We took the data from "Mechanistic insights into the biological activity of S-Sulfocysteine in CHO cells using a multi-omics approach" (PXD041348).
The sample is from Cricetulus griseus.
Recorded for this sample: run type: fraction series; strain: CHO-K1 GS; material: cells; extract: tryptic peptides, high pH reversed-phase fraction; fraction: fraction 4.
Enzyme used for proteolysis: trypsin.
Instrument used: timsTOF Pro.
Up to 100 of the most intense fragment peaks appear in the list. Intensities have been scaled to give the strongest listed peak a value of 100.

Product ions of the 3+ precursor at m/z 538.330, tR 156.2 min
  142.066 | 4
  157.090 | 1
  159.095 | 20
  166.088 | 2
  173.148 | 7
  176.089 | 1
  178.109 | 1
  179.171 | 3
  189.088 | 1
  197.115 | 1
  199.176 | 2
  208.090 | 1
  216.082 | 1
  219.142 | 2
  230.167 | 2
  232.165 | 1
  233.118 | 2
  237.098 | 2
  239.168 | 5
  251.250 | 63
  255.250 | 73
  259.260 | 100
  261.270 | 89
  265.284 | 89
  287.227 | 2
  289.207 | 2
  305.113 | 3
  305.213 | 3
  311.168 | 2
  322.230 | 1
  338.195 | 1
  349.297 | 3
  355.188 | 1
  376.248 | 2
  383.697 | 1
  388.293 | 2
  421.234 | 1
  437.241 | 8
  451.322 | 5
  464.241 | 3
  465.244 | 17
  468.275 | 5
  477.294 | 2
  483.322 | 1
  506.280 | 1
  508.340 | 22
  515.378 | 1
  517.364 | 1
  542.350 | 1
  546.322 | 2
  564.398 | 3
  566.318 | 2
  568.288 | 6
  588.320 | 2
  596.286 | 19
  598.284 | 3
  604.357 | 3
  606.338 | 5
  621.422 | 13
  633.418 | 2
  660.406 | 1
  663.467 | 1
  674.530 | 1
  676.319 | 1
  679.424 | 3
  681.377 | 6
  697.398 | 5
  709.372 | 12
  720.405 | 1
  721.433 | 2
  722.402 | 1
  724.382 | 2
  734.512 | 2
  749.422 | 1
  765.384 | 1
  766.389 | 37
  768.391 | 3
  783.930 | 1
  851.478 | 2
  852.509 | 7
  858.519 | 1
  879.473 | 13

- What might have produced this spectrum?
  * [TMTpro]-C[Carbamidomethyl]MLGLLLGK[TMTpro] (confidence 99%)

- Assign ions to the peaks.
  305.213  whole tag
451.322  y1
465.244  b1
508.340  y2
568.288  a2
596.286  b2
621.422  y3
681.377  a3
709.372  b3
734.512  y4
766.389  b4
851.478  a5
879.473  b5

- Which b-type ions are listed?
  b1, b2, b3, b4 and b5.

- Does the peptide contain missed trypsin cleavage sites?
  It has none.

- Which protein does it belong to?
  DCN1-like protein (Dcun1d4, A0A8C2QCQ2), residues 233 to 241.

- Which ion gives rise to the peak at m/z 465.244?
  That's b1 at m/z 465.244, in other words the first residue (C), charge 1+.